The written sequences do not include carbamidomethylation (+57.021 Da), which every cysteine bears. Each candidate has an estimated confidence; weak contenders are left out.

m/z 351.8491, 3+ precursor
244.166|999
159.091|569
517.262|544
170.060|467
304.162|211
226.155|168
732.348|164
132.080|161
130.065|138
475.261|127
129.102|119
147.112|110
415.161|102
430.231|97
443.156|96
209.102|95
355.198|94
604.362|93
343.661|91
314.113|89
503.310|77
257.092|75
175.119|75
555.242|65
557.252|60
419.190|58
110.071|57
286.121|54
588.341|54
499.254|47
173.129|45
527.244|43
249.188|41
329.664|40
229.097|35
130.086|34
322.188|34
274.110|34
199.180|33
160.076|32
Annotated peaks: 175.119 y1+ +R, 304.162 y2+ +E, 419.190 y3+ +D, 732.348 y6+ +AEL, 322.188 b3+ +LAH, 110.071 imm. H
Matches:
1. LAHAELDER (0.90)
PTMs: none
Elemental formula: C44H72N14O16
Share of listed intensity explained: 11%
Backbone bonds with an ion: 4 of 8

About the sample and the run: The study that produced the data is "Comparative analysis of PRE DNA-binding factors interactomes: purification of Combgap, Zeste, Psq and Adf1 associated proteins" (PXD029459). Source species: Drosophila melanogaster. Experimental condition: strain: S2 cells; material: nuclear extract; extract: immunoprecipitation eluate. Proteolytic enzyme: trypsin. Instrument | Orbitrap Fusion Lumos.